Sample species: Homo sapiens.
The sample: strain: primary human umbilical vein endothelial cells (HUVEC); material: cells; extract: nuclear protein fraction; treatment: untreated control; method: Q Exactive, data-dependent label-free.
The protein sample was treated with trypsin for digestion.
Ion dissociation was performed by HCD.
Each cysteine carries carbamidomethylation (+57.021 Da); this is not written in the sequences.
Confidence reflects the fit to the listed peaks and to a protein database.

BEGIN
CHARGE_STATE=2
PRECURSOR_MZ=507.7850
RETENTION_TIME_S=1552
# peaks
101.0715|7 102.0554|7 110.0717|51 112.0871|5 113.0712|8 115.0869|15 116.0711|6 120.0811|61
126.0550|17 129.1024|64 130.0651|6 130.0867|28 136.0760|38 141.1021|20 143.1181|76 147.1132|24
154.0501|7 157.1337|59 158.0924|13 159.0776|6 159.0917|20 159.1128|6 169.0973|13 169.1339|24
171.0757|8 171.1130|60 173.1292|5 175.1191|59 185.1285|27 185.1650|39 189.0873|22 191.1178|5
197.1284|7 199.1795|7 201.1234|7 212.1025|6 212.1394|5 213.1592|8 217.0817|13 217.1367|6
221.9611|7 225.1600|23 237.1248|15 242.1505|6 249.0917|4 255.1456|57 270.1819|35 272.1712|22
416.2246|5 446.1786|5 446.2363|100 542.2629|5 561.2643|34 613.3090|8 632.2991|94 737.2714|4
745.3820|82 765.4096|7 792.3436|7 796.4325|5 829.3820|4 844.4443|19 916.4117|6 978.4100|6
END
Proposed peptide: GLVLADSSPR
Assignment confidence: 99%
Mods: none
Formula: C43H75N13O15
Theoretical neutral mass: 1013.5506 Da
Share of listed intensity explained: 55%
Cleavages seen: 7 of 9
Source protein: Junctional cadherin 5-associated protein (JCAD, Q9P266)
Measured neutral mass: 1013.555 Da
Stretches of unproven order: G1-L2
Ion assignments:
112.09  immonium R-NH3
143.12  a2
157.13  internal LA-CO
158.09  y1-NH3
171.11  b2
175.12  y1
185.13  internal LA
185.17  internal LV-CO
213.16  internal LV
255.15  y2-NH3
270.18  b3
272.17  y2
446.24  y4
561.26  y5
632.30  y6
745.38  y7
844.44  y8